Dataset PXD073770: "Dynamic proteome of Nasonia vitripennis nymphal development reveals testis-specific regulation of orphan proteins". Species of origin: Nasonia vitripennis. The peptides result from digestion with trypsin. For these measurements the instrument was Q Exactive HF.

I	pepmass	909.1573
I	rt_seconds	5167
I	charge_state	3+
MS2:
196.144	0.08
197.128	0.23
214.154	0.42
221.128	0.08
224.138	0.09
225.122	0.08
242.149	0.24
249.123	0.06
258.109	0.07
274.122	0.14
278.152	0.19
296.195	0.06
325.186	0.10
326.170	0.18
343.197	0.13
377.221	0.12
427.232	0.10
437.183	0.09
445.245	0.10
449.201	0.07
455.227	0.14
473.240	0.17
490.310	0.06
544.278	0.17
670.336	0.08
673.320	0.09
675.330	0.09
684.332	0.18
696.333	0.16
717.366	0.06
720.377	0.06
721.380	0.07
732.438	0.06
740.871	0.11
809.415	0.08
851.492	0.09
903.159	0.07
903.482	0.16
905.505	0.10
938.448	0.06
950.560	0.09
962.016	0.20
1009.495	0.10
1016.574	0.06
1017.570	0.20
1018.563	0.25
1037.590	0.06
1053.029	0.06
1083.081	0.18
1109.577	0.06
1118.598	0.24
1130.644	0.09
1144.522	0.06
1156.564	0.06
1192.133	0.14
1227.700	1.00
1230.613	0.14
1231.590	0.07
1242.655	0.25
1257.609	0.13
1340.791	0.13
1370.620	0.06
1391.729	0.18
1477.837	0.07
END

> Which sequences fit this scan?
QLTFAEISQETHLPIGEVELLVMK
Estimated confidence: 99%

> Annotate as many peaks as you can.
278.152 is y2+; 377.221 is y3+; 490.310 is y4+; 732.438 is y6+; 1017.570 is y9+; 1130.644 is y10+; 1227.700 is y11+; 1340.791 is y12+; 1477.837 is y13+; 962.016 is y17++; 1018.563 is y18++; 1083.081 is y19++; 1192.133 is y21++; 1242.655 is y22++; 242.149 is b2+; 343.197 is b3+; 1118.598 is b20++; 224.138 is b2-H2O+; 225.122 is b2-NH3+; 325.186 is b3-H2O+; 326.170 is b3-NH3+; 473.240 is b4-NH3+; 544.278 is b5-NH3+; 673.320 is b6-NH3+; 1230.613 is b11-H2O+; 1231.590 is b11-NH3+; 684.332 is b12-H2O++; 740.871 is b13-H2O++; 1053.029 is b19-H2O++; 1109.577 is b20-H2O++; 214.154 is a2+; 903.159 is p-H2O+++; 903.482 is p-NH3+++; 221.128 is int(TF-CO); 249.123 is int(TF); 258.109 is int(QE); 449.201 is int(TFAE)